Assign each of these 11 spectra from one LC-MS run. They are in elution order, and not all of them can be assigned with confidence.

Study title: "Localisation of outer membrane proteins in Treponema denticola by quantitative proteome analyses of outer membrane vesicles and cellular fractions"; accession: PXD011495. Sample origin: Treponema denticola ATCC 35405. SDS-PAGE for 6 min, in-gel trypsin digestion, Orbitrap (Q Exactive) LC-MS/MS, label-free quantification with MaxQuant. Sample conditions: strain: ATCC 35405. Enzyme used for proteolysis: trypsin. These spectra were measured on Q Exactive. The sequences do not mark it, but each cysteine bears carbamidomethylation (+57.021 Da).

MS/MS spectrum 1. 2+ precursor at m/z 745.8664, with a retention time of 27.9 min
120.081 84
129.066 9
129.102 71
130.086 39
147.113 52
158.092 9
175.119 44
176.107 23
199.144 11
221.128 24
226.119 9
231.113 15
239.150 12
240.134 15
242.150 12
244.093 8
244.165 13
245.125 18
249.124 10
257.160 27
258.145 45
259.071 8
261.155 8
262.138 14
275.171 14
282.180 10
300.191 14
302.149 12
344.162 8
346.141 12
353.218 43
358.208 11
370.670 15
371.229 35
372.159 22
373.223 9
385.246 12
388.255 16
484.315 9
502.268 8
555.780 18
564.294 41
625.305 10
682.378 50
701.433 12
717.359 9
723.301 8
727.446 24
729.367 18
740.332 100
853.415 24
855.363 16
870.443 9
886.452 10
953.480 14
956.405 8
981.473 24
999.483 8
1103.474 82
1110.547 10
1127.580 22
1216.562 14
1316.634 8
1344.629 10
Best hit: FTDPQRNEDLQK
Probability correct: 90%
Source protein: DUF4139 domain-containing protein (TDE_2671, Q73JA4) | Residues whose order the peaks leave open: F1-T2, P4-D9
Assignments:
mz,ion
120.081,imm. F
129.102,y1-H2O
130.086,y1-NH3
147.113,y1
221.128,a2
231.113,b2-H2O
249.124,b2
257.160,y2-H2O
258.145,y2-NH3
275.171,y2
346.141,b3-H2O
371.229,y3-NH3
388.255,y3
555.780,y9-NH3^2
564.294,y9^2
625.305,int(PQRNE)
740.332,int(PQRNED)
1103.474,b9
1110.547,y9-NH3
1127.580,y9
1216.562,b10
1344.629,b11

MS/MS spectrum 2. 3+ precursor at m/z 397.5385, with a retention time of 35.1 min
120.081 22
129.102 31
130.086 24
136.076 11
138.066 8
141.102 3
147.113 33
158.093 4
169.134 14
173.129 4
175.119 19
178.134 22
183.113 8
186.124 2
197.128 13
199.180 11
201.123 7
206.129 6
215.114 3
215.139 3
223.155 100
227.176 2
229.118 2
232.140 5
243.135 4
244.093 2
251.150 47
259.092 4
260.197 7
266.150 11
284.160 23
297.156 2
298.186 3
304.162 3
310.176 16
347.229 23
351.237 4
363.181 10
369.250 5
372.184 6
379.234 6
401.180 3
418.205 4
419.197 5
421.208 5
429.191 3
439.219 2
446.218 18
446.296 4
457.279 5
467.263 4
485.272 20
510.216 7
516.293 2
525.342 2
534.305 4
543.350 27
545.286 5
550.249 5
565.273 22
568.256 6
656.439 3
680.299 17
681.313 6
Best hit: KGEIGPVM(+15.99)MGR
Probability correct: 90%
Source protein: Urocanate hydratase (hutU, Q73JG9) | Residues whose order the peaks leave open: K1-G2, E3-G5, P6-V7
Assignments:
mz,ion
158.093,y1-NH3
175.119,y1
186.124,b2
215.114,y2-NH3
232.140,y2
297.156,b3-H2O
363.181,y3
446.218,y4-CH4SO
457.279,a5
467.263,b5-H2O
485.272,b5
510.216,y4
545.286,y5-CH4SO

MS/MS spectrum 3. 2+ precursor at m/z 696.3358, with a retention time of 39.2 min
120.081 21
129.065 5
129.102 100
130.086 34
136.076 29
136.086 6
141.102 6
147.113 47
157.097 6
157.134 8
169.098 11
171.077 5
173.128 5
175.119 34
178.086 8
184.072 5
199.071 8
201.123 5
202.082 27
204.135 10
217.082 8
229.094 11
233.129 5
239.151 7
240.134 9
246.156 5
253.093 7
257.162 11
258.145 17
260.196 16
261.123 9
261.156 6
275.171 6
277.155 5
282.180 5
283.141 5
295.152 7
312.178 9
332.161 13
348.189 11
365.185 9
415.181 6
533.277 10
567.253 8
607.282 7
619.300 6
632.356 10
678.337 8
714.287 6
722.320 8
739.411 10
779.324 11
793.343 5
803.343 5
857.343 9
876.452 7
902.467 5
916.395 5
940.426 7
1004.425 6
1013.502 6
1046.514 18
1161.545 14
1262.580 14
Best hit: none found

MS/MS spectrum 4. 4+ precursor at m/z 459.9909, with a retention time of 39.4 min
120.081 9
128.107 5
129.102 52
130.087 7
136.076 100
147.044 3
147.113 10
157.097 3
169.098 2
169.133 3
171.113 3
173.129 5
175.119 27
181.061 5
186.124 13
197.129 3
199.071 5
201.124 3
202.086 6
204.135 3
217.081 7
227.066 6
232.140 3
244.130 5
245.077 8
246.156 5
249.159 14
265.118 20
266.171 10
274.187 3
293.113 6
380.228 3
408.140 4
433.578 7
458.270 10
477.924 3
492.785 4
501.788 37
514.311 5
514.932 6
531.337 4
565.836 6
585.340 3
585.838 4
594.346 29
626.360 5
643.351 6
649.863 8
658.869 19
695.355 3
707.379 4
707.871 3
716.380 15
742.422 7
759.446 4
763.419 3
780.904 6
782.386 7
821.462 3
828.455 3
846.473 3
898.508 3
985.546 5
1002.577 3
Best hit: IYEDEGKSGVVESLRR
Probability correct: 99%
Source protein: LysM domain protein (TDE_0018, Q73RR7) | Residues whose order the peaks leave open: I1-Y2, G9-V10, V11-E12, S13-R15
Assignments:
mz,ion
129.102,int(GV-CO)
136.076,imm. Y
157.097,int(GV)
173.129,int(SL-CO)
175.119,y1
186.124,int(GK)
199.071,int(ES-H2O)
201.124,int(SL)
217.081,int(ES)
227.066,int(ED-H2O)
244.130,int(SGV)
245.077,int(ED)
249.159,a2
265.118,int(YE-CO)
266.171,y4^2
293.113,int(YE)
380.228,y6^2
408.140,int(YED)
458.270,y8^2
477.924,y13^3
492.785,y9-H2O^2
501.788,y9^2
514.311,y4-NH3
531.337,y4
565.836,y10^2
585.340,y11-H2O^2
585.838,y11-NH3^2
594.346,y11^2
643.351,y5-NH3
649.863,y12-H2O^2
658.869,y12^2
707.379,y13-H2O^2
707.871,y13-NH3^2
716.380,y13^2
742.422,y6-NH3
759.446,y6
780.904,y14^2
898.508,y8-NH3
985.546,y9-NH3
1002.577,y9

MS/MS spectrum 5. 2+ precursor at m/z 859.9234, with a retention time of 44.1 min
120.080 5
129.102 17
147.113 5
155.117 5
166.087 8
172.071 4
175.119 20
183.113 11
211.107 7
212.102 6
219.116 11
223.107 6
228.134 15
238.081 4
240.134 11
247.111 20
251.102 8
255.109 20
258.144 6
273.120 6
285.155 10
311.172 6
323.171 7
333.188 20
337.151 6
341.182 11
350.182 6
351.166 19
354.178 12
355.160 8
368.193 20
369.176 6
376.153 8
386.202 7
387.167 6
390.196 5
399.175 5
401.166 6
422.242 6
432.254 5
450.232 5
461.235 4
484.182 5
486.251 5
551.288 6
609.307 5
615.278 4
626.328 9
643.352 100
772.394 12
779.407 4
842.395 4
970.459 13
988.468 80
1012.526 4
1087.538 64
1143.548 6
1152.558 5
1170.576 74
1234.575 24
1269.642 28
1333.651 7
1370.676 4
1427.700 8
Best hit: LNGTVM(+15.99)VESEPNVGTR
Probability correct: 99%
Source protein: Chemotaxis protein CheA (cheA, F7IW68) | Residues whose order the peaks leave open: L1-N2, E8-S9, P11-N12, G14-T15
Assignments:
mz,ion
172.071,int(NG)
175.119,y1
211.107,b2-NH3
212.102,int(PN)
219.116,int(VM(+15.99)-CO)
228.134,b2
240.134,int(GTV-H2O)
247.111,int(VM(+15.99))
255.109,int(NGT-H2O)
258.144,int(GTV)
273.120,int(NGT)
285.155,b3
311.172,int(PNV)
333.188,y3
368.193,b4-H2O
369.176,b4-NH3
376.153,int(M(+15.99)VE)
386.202,b4
432.254,y4
615.278,b6-NH3
626.328,y6-NH3
643.352,y6
772.394,y7
970.459,y9-H2O
988.468,y9
1087.538,y10
1170.576,y11-CH4SO
1234.575,y11
1269.642,y12-CH4SO
1333.651,y12

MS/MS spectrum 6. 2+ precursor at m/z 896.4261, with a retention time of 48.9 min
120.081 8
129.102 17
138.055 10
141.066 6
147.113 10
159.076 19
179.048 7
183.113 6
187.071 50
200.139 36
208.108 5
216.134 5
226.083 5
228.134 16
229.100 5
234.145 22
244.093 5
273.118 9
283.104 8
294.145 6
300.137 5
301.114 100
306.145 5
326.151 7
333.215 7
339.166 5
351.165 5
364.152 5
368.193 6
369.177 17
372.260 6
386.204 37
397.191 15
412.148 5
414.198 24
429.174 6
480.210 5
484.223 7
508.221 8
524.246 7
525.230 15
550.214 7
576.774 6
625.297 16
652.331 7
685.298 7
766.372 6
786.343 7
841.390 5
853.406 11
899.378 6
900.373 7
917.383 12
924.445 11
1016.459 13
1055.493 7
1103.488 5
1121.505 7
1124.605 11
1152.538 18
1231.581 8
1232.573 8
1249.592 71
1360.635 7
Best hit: unassigned

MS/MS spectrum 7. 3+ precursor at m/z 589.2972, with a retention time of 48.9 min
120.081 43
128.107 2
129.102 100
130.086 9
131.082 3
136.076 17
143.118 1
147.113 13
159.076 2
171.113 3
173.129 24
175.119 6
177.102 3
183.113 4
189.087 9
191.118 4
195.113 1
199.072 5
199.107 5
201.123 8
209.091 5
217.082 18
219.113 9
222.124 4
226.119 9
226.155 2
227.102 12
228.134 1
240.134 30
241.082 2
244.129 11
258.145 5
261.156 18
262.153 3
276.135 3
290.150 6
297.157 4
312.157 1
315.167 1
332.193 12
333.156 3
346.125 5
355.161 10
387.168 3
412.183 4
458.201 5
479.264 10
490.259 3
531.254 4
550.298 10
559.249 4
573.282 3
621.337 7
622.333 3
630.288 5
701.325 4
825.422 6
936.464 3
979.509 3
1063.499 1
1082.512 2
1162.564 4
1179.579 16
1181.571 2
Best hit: ISEEKPEQGFAAFANK
Probability correct: 99%
Source protein: ATP-dependent RNA helicase, DEAD/DEAH box family (TDE_2109, Q73KV8) | Residues whose order the peaks leave open: I1-S2, E3-K5, P6-Q8, G9-F10
Assignments:
mz,ion
120.081,imm. F
129.102,y1-H2O
130.086,y1-NH3
131.082,y2^2
147.113,y1
173.129,a2
183.113,b2-H2O
189.087,int(SE-CO)
191.118,int(FA-CO)
199.072,int(SE-H2O)
199.107,int(PE-CO)
201.123,b2
209.091,int(PE-H2O)
217.082,int(SE)
219.113,int(FA)
226.155,int(KP)
227.102,int(PE)
240.134,y4^2
244.129,y2-NH3
258.145,int(EK)
261.156,y2
276.135,int(GFA)
290.150,int(FAA)
312.157,b3-H2O
315.167,y3-NH3
332.193,y3
333.156,int(QGF)
346.125,int(SEE)
355.161,int(PEQ)
412.183,int(PEQG)
479.264,y4
550.298,y5
559.249,int(PEQGF)
573.282,b10^2
621.337,y6
630.288,int(PEQGFA)
825.422,y8
936.464,y9-NH3
1162.564,y11-NH3
1179.579,y11

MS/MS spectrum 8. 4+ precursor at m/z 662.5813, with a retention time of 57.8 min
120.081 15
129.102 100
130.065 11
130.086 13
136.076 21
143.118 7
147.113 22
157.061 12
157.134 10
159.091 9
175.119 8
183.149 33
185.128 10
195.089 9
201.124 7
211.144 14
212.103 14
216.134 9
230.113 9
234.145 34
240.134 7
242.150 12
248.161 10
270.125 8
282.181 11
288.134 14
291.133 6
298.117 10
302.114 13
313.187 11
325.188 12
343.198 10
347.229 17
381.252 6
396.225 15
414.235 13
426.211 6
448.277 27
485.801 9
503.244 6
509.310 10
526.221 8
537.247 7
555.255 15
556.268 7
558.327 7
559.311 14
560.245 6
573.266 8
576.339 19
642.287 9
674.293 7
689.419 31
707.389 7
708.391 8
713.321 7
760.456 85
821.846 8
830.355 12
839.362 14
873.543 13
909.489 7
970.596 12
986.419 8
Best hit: EWKESAGTDMKENGNPLALQTLSK
Probability correct: 90%
Source protein: Lipoprotein (TDE_0186, Q73RA5) | Residues whose order the peaks leave open: E1-E4, S5-N15
Assignments:
mz,ion
129.102,y1-H2O
130.086,y1-NH3
147.113,y1
157.134,int(LA-CO)
159.091,imm. W
183.149,int(PL-CO)
185.128,int(LA)
201.124,int(LS)
211.144,int(PL)
212.103,int(NP)
216.134,y2-H2O
230.113,int(QT)
234.145,y2
242.150,int(LQ)
282.181,int(PLA)
288.134,a2
298.117,b2-H2O
313.187,int(ALQ)
325.188,int(NPL)
343.198,int(LQT)
347.229,y3
396.225,int(NPLA)
414.235,int(ALQT)
426.211,b3-H2O
448.277,y4
485.801,y9^2
555.255,b4-H2O
558.327,y5-H2O
559.311,y5-NH3
573.266,b4
576.339,y5
642.287,b5-H2O
689.419,y6
713.321,b6-H2O
760.456,y7
830.355,b15-H2O^2
839.362,b15^2
873.543,y8
970.596,y9
986.419,b9-H2O

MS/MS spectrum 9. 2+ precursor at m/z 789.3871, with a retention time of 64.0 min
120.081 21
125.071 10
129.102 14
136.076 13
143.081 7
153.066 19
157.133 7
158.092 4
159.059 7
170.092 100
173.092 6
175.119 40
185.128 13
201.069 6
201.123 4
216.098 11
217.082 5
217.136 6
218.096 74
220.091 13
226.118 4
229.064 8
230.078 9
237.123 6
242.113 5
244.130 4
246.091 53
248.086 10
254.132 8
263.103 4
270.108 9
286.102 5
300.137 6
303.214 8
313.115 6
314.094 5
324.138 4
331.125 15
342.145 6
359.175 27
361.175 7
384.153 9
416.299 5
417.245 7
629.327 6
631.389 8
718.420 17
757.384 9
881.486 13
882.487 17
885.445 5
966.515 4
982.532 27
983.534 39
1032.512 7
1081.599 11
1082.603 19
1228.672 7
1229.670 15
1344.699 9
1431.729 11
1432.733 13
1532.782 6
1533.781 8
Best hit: no peptide assigned
A peptide near this m/z would explain some peaks: NMIAATNDTSDFVTYSSQLKR [z=3] - y1 175.119, b2 246.091, y2 303.214, b3 359.175, y3 416.299, y5 631.389, y6 718.420, y7 881.486, y8 982.532, y9 1081.599, y10 1228.672

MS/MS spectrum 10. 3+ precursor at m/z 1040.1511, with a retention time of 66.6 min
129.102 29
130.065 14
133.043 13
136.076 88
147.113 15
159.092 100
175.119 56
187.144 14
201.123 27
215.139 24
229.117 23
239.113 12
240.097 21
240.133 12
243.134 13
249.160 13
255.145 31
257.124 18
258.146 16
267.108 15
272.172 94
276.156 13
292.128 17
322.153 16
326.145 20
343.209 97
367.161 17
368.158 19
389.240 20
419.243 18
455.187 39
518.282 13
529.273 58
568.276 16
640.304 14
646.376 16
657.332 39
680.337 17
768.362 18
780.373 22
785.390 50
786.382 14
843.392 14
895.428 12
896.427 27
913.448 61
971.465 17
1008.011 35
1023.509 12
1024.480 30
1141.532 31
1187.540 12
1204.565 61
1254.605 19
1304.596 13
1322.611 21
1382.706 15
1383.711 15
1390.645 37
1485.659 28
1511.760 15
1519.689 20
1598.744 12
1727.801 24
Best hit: unidentified

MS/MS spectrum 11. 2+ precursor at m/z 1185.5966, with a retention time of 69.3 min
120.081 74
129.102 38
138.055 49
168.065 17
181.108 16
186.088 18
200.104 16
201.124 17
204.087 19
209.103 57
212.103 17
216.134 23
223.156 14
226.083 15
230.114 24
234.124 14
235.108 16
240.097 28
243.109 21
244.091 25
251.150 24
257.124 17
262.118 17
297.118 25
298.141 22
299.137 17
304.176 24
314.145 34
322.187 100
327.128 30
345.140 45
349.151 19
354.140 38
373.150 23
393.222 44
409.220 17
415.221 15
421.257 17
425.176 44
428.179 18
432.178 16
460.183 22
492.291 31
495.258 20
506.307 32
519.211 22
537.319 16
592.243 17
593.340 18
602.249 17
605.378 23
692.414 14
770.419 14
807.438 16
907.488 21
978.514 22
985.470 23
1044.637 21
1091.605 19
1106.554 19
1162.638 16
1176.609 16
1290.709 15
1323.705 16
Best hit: unassigned